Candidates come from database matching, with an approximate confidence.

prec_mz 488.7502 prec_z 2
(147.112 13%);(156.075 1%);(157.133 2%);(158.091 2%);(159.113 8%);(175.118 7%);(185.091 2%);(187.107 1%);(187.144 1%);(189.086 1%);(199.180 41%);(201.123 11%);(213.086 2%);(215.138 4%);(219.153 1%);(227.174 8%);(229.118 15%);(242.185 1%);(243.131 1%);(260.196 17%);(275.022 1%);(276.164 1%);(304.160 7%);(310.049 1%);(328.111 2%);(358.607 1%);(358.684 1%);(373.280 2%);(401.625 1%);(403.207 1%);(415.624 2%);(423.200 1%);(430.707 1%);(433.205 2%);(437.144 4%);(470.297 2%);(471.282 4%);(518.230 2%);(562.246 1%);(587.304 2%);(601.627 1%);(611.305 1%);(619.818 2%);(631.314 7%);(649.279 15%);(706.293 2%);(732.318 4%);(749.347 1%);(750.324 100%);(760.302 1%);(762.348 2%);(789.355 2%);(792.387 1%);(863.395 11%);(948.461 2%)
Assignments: y1-NH3 = 158.091, y1 = 175.118, internal IT-CO = 187.144, internal TS = 189.086, a2 = 199.180, internal IT = 215.138, b2 = 227.174, y2 = 304.160, y7-H2O²⁺ = 423.200, y3 = 433.205, y4 = 562.246, y5 = 649.279, y6-H2O = 732.318, y6 = 750.324, y7 = 863.395
Assignment: LITSEEER
Posterior probability: 99%
Runners-up: n/a
Explained intensity: 61%; Cleavages seen: 7 of 7; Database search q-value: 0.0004; From protein: TP53-binding protein 1 (TP53BP1, Q12888); Taxon: Homo sapiens; Order taken from the database: none

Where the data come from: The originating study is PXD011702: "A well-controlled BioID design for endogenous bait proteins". Biological source: Homo sapiens. Experimental condition: strain: HCT116; material: cells; treatment: doxorubicin and biotin; dose: doxorubicin 1 µM; biotin 50 µM; time: 24 h; medium: McCoy's 5A with dialyzed FBS; extract: streptavidin enrichment of biotinylated proteins. The digest was prepared with trypsin. Instrument | Q Exactive. Charge deconvolution was applied to those fragments whose charge was readable.